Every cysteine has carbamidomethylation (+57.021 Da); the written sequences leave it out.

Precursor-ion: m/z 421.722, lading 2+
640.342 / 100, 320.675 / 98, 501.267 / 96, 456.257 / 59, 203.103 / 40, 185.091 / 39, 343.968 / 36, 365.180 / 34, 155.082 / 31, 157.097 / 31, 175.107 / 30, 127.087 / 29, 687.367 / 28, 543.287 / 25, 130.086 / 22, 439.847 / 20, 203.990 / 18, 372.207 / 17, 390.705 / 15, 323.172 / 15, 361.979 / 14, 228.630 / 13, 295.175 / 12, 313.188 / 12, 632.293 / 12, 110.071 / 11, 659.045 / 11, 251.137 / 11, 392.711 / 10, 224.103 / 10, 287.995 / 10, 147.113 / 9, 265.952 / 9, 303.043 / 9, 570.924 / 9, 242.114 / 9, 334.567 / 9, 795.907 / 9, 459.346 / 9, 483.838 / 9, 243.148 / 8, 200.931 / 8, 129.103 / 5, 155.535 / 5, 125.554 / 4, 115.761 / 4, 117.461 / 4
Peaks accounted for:
y4	456.26
y4^2+	228.63
y5	543.29
y6	640.34
y6^2+	320.68
b2	203.10
b2-H2O	185.09
a2	175.11
Peptide call: TTPSPSPR
Certainty: 90%
PTMs: none
Chemical formula: C35H59N11O13
Explained intensity: 39%

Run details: Experimental condition: run type: standard. Fragmentation was done with HCD. Origin: chemical peptide synthesis.